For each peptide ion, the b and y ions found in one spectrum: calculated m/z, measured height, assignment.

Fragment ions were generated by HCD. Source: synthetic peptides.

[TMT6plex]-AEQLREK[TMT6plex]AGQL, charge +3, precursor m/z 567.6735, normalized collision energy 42
mz:132.102 ab:21 "y1"
mz:260.160 ab:8 "y2"
mz:301.207 ab:56 "b1"
mz:317.182 ab:3 "y3"
mz:414.250 ab:21 "b5^2+"
mz:430.250 ab:95 "b2"
mz:478.772 ab:10 "b6^2+"
mz:515.814 ab:10 "y7^2+"
mz:558.308 ab:100 "b3"
mz:572.356 ab:8 "y8^2+"
mz:636.385 ab:21 "y9^2+"
mz:671.393 ab:28 "b4"
mz:700.907 ab:13 "y10^2+"
mz:721.430 ab:5 "b9^2+"
mz:745.477 ab:13 "y5"
mz:874.520 ab:13 "y6"
mz:956.536 ab:13 "b6"

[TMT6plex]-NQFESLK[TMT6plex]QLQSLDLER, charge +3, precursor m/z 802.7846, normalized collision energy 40
mz:175.119 ab:91 "y1"
mz:304.162 ab:9 "y2"
mz:344.213 ab:41 "b1"
mz:417.246 ab:100 "y3"
mz:472.272 ab:40 "b2"
mz:532.273 ab:11 "y4"
mz:619.340 ab:20 "b3"
mz:645.357 ab:7 "y5"
mz:653.382 ab:29 "b7^2+"
mz:717.411 ab:32 "b8^2+"
mz:729.927 ab:5 "y10^2+"
mz:732.389 ab:17 "y6"
mz:748.383 ab:30 "b4"
mz:773.953 ab:12 "b9^2+"
mz:786.470 ab:4 "y11^2+"
mz:829.986 ab:9 "y12^2+"
mz:835.415 ab:24 "b5"
mz:837.983 ab:13 "b10^2+"
mz:860.447 ab:13 "y7"
mz:881.499 ab:7 "b11^2+"
mz:894.507 ab:4 "y13^2+"
mz:938.041 ab:2 "b12^2+"
mz:948.499 ab:15 "b6"
mz:968.041 ab:5 "y14^2+"
mz:973.531 ab:19 "y8"
mz:995.554 ab:21 "b13^2+"
mz:1032.070 ab:3 "y15^2+"
mz:1101.590 ab:16 "y9"
mz:1116.617 ab:11 "b15^2+"
mz:1305.757 ab:2 "b7"
mz:1458.848 ab:3 "y10"
mz:1571.932 ab:1 "y11"
mz:1658.964 ab:2 "y12"
mz:1788.006 ab:2 "y13"

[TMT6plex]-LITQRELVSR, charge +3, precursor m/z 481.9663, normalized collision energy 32
mz:175.119 ab:98 "y1"
mz:262.151 ab:31 "y2"
mz:343.254 ab:54 "b1"
mz:361.219 ab:46 "y3"
mz:380.227 ab:8 "y6^2+"
mz:421.276 ab:34 "b5^2+"
mz:444.257 ab:12 "y7^2+"
mz:456.338 ab:83 "b2"
mz:474.303 ab:75 "y4"
mz:485.798 ab:48 "b6^2+"
mz:494.780 ab:12 "y8^2+"
mz:542.340 ab:79 "b7^2+"
mz:551.322 ab:43 "y9^2+"
mz:557.386 ab:54 "b3"
mz:591.874 ab:89 "b8^2+"
mz:603.346 ab:99 "y5"
mz:635.390 ab:100 "b9^2+"
mz:685.445 ab:19 "b4"
mz:1083.672 ab:11 "b7"

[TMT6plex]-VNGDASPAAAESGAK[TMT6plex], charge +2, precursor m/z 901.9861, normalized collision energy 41
mz:329.239 ab:42 "b1"
mz:376.276 ab:41 "y1"
mz:443.282 ab:21 "b2"
mz:447.313 ab:14 "y2"
mz:500.303 ab:9 "b3"
mz:504.334 ab:24 "y3"
mz:591.366 ab:38 "y4"
mz:615.330 ab:100 "b4"
mz:686.367 ab:29 "b5"
mz:720.409 ab:15 "y5"
mz:773.399 ab:33 "b6"
mz:791.446 ab:16 "y6"
mz:862.483 ab:11 "y7"
mz:870.452 ab:2 "b7"
mz:933.520 ab:3 "y8"
mz:941.489 ab:11 "b8"
mz:1012.526 ab:10 "b9"
mz:1030.573 ab:20 "y9"
mz:1083.563 ab:4 "b10"
mz:1117.605 ab:4 "y10"
mz:1188.642 ab:5 "y11"
mz:1212.606 ab:3 "b11"
mz:1299.638 ab:1 "b12"
mz:1360.691 ab:1 "y13"
mz:1474.734 ab:2 "y14"

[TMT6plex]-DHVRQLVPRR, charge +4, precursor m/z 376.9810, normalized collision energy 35
mz:175.119 ab:78 "y1"
mz:214.640 ab:14 "y3^2+"
mz:241.632 ab:22 "b2^2+"
mz:264.174 ab:4 "y4^2+"
mz:289.166 ab:14 "b5^3+"
mz:308.867 ab:2 "y7^3+"
mz:320.716 ab:6 "y5^2+"
mz:326.861 ab:8 "b6^3+"
mz:341.889 ab:4 "y8^3+"
mz:345.197 ab:100 "b1"
mz:369.216 ab:29 "b4^2+"
mz:384.746 ab:18 "y6^2+"
mz:387.576 ab:96 "y9^3+"
mz:428.273 ab:37 "y3"
mz:433.246 ab:49 "b5^2+"
mz:444.268 ab:10 "b9^3+"
mz:482.256 ab:39 "b2"
mz:489.788 ab:43 "b6^2+"
mz:512.330 ab:4 "y8^2+"
mz:527.341 ab:2 "y4"
mz:539.322 ab:8 "b7^2+"
mz:581.324 ab:2 "b3"
mz:587.848 ab:2 "b8^2+"

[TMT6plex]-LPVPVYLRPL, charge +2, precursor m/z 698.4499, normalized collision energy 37
mz:229.155 ab:16 "y2"
mz:343.254 ab:100 "b1"
mz:385.256 ab:3 "y3"
mz:429.266 ab:4 "y7^2+"
mz:440.307 ab:5 "b2"
mz:498.340 ab:1 "y4"
mz:539.375 ab:14 "b3"
mz:584.376 ab:14 "b8^2+"
mz:661.403 ab:2 "y5"
mz:735.497 ab:6 "b5"
mz:857.524 ab:11 "y7"
mz:898.560 ab:3 "b6"
mz:956.593 ab:1 "y8"
mz:1011.644 ab:1 "b7"
mz:1053.646 ab:47 "y9"
mz:1167.745 ab:2 "b8"

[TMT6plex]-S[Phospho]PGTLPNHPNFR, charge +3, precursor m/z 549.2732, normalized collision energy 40
mz:175.119 ab:18 "y1"
mz:267.145 ab:4 "y4^2+"
mz:322.187 ab:5 "y2"
mz:335.675 ab:9 "y5^2+"
mz:392.696 ab:3 "y6^2+"
mz:397.169 ab:32 "b1"
mz:436.230 ab:7 "y3"
mz:441.222 ab:8 "y7^2+"
mz:533.283 ab:100 "y4"
mz:551.243 ab:9 "b3"
mz:670.342 ab:15 "y5"
mz:765.375 ab:2 "b5"
mz:784.385 ab:11 "y6"
mz:881.438 ab:29 "y7"
mz:976.470 ab:2 "b7"
mz:994.522 ab:1 "y8"

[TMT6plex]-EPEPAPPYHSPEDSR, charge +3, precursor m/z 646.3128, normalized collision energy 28
mz:262.151 ab:53 "y2"
mz:359.213 ab:11 "b1"
mz:414.186 ab:16 "y7^2+"
mz:585.308 ab:26 "b3"
mz:592.770 ab:100 "y10^2+"
mz:603.273 ab:16 "y5"
mz:624.317 ab:16 "b9^2+"
mz:667.833 ab:21 "b10^2+"
mz:676.815 ab:5 "y12^2+"
mz:690.305 ab:21 "y6"
mz:753.398 ab:89 "b5"
mz:827.364 ab:16 "y7"
mz:838.394 ab:32 "b13^2+"
mz:1087.480 ab:21 "y9"
mz:1110.567 ab:11 "b8"
mz:1184.533 ab:11 "y10"

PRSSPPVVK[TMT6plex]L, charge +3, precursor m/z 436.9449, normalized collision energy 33
mz:132.102 ab:8 "y1"
mz:214.616 ab:5 "b4^2+"
mz:263.143 ab:94 "b5^2+"
mz:311.669 ab:77 "b6^2+"
mz:341.193 ab:2 "b3"
mz:361.203 ab:6 "b7^2+"
mz:410.737 ab:2 "b8^2+"
mz:428.225 ab:53 "b4"
mz:441.305 ab:2 "y6^2+"
mz:489.360 ab:100 "y2"
mz:525.278 ab:12 "b5"
mz:588.428 ab:74 "y3"
mz:589.366 ab:11 "b9^2+"
mz:687.497 ab:12 "y4"
mz:721.399 ab:51 "b7"
mz:784.549 ab:6 "y5"

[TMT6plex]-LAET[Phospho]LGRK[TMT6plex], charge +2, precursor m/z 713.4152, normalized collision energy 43
mz:343.254 ab:56 "b1"
mz:351.745 ab:6 "y4^2+"
mz:376.276 ab:100 "y1"
mz:414.291 ab:33 "b2"
mz:532.377 ab:3 "y2"
mz:543.334 ab:25 "b3"
mz:589.398 ab:10 "y3"
mz:702.482 ab:20 "y4"

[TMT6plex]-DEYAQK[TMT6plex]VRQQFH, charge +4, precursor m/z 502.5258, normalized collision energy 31
mz:156.077 ab:65 "y1"
mz:303.145 ab:5 "y2"
mz:345.197 ab:5 "b1"
mz:474.240 ab:9 "b2"
mz:483.614 ab:6 "b8^3+"
mz:511.954 ab:4 "y10^3+"
mz:526.300 ab:6 "b9^3+"
mz:554.969 ab:3 "y11^3+"
mz:568.986 ab:61 "b10^3+"
mz:586.349 ab:2 "y7^2+"
mz:597.332 ab:6 "b6^2+"
mz:618.009 ab:100 "b11^3+"
mz:637.303 ab:6 "b3"
mz:646.866 ab:2 "b7^2+"
mz:650.378 ab:2 "y8^2+"
mz:708.340 ab:2 "b4"
mz:852.975 ab:2 "b10^2+"

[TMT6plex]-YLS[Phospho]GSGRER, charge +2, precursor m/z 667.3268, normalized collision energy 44
mz:175.119 ab:75 "y1"
mz:304.162 ab:16 "y2"
mz:393.234 ab:100 "b1"
mz:460.263 ab:5 "y3"
mz:506.318 ab:37 "b2"
mz:517.284 ab:16 "y4"
mz:661.338 ab:5 "y6"

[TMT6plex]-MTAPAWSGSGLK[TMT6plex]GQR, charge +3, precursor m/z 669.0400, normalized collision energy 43
mz:175.119 ab:76 "y1"
mz:303.178 ab:5 "y2"
mz:360.199 ab:12 "y3"
mz:361.211 ab:73 "b1"
mz:462.258 ab:75 "b2"
mz:516.312 ab:7 "y8^2+"
mz:533.295 ab:100 "b3"
mz:559.828 ab:6 "y9^2+"
mz:630.348 ab:14 "b4"
mz:652.867 ab:7 "y10^2+"
mz:688.386 ab:7 "y11^2+"
mz:701.385 ab:53 "b5"
mz:736.912 ab:17 "y12^2+"
mz:772.431 ab:8 "y13^2+"
mz:1031.616 ab:12 "y8"
mz:1118.648 ab:16 "y9"
mz:1304.727 ab:6 "y10"
mz:1472.817 ab:7 "y12"
mz:1543.854 ab:4 "y13"